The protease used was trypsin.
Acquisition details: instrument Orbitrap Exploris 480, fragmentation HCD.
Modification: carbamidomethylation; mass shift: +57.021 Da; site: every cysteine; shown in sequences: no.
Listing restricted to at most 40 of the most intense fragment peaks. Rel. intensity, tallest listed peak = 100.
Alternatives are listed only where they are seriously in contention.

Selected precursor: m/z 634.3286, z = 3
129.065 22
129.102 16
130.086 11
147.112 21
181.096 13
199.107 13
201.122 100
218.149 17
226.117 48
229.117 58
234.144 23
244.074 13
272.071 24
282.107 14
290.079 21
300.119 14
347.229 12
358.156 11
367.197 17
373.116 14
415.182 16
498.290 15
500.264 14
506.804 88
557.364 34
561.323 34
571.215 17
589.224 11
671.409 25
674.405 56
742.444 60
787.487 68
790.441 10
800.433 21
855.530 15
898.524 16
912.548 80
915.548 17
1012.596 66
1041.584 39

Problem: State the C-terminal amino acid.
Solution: K, that is, lysine.

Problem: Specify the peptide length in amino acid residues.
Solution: Length: 17 residues.

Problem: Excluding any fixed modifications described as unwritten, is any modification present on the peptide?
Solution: The answer is no.

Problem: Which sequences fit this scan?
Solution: ECTPTVSNPQLLTEIAK (99%)

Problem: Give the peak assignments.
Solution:
ion	m/z
y2-NH3	201.122
y9^2	506.804
y7	787.487
y9	1012.596
y6	674.405
int PQ	226.117
y5	561.323
b2-H2O	272.071
b2	290.079
y1	147.112
y8	915.548
b5-H2O	571.215
y2	218.149
y1-H2O	129.102
y8-NH3	898.524
y9-NH3^2	498.290
b3-H2O	373.116
int TP-H2O	181.096
int TP	199.107
b5	589.224
y1-NH3	130.086

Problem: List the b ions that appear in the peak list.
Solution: b2 and b5.

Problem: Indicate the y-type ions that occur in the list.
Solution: y1, y2, y5, y6, y7, y8 and y9.